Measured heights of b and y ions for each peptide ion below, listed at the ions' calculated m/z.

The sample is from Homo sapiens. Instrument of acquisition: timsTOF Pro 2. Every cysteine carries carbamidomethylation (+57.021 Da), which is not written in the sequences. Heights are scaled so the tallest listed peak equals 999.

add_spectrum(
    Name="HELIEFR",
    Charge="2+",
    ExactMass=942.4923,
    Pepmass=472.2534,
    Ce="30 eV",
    ions={
    267.109: (420, "b_2"),
    322.187: (570, "y_2"),
    380.193: (162, "b_3"),
    451.230: (138, "y_3"),
    493.277: (177, "b_4"),
    564.314: (342, "y_4"),
    622.320: (153, "b_5"),
    677.398: (999, "y_5"),
    769.388: (66, "b_6"),
    806.441: (498, "y_6")
}
)

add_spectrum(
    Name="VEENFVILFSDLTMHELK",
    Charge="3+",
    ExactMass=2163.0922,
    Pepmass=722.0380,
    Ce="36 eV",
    ions={
    229.118: (356, "b_2"),
    260.197: (725, "y_2"),
    537.268: (342, "y_9 2+"),
    610.803: (999, "y_10 2+"),
    619.272: (150, "b_5"),
    657.339: (301, "y_5"),
    718.341: (493, "b_6"),
    758.387: (137, "y_6"),
    846.955: (780, "y_14 2+"),
    968.498: (903, "y_16 2+"),
    1073.530: (137, "y_9")
}
)

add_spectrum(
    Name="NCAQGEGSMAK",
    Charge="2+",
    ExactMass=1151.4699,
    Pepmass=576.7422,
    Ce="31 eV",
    ions={
    275.081: (430, "b_2"),
    346.118: (601, "b_3"),
    349.190: (439, "y_3"),
    436.222: (211, "y_4"),
    493.244: (227, "y_5"),
    531.198: (195, "b_5"),
    622.286: (406, "y_6"),
    660.241: (382, "b_6"),
    679.308: (97, "y_7"),
    717.262: (187, "b_7"),
    807.367: (999, "y_8"),
    878.404: (463, "y_9")
}
)

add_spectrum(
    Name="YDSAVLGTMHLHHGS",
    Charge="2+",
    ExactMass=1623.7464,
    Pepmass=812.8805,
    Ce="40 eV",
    ions={
    300.130: (999, "y_3"),
    366.130: (963, "b_3"),
    437.167: (218, "b_4"),
    437.189: (636, "y_4"),
    536.235: (581, "b_5"),
    550.273: (200, "y_5"),
    649.319: (400, "b_6"),
    687.332: (200, "y_6"),
    818.373: (763, "y_7"),
    976.442: (490, "y_9"),
    1089.526: (690, "y_10"),
    1188.572: (436, "b_11")
}
)

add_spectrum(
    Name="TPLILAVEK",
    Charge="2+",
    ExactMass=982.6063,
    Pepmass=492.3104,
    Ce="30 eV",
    ions={
    446.261: (999, "y_4"),
    538.360: (381, "b_5"),
    559.345: (200, "y_5"),
    609.397: (472, "b_6"),
    672.429: (563, "y_6"),
    785.513: (400, "y_7")
}
)

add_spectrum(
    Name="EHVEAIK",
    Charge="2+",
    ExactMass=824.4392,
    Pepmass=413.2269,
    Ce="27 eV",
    ions={
    260.197: (812, "y_2"),
    267.109: (857, "b_2"),
    331.234: (213, "y_3"),
    366.177: (361, "b_3"),
    460.277: (806, "y_4"),
    495.220: (541, "b_4"),
    559.345: (999, "y_5"),
    566.257: (335, "b_5"),
    679.341: (174, "b_6"),
    696.404: (271, "y_6")
}
)

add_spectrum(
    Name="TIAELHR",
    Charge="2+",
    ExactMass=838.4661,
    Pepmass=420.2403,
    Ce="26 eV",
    ions={
    312.178: (192, "y_2"),
    415.219: (192, "b_4"),
    425.262: (156, "y_3"),
    554.305: (300, "y_4"),
    625.342: (999, "y_5"),
    738.426: (220, "y_6")
}
)

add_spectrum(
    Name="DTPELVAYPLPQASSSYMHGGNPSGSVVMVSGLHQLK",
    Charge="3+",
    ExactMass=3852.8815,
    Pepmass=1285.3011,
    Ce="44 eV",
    ions={
    525.314: (101, "y_4"),
    556.261: (999, "b_5"),
    655.330: (262, "b_6"),
    726.367: (454, "b_7"),
    883.965: (525, "y_18 2+"),
    889.430: (282, "b_8"),
    1099.546: (121, "y_21 2+"),
    1099.567: (272, "b_10")
}
)

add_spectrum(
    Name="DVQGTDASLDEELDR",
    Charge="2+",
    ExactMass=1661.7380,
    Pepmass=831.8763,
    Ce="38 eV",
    ions={
    215.103: (885, "b_2"),
    343.161: (999, "b_3"),
    400.183: (542, "b_4"),
    403.230: (228, "y_3"),
    501.230: (114, "b_5"),
    532.273: (476, "y_4"),
    616.257: (323, "b_6"),
    661.315: (209, "y_5"),
    687.294: (295, "b_7"),
    774.326: (105, "b_8"),
    776.342: (304, "y_6"),
    889.426: (257, "y_7"),
    976.458: (523, "y_8"),
    1002.437: (200, "b_10"),
    1047.495: (428, "y_9"),
    1131.480: (219, "b_11"),
    1162.522: (209, "y_10"),
    1320.591: (295, "y_12")
}
)

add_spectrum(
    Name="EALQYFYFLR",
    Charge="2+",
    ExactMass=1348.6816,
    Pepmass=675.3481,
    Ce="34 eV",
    ions={
    201.087: (594, "b_2"),
    288.203: (912, "y_2"),
    314.171: (608, "b_3"),
    435.271: (319, "y_3"),
    442.230: (420, "b_4"),
    598.335: (739, "y_4"),
    605.293: (507, "b_5"),
    745.403: (739, "y_5"),
    908.466: (999, "y_6"),
    1036.525: (420, "y_7"),
    1149.609: (145, "y_8")
}
)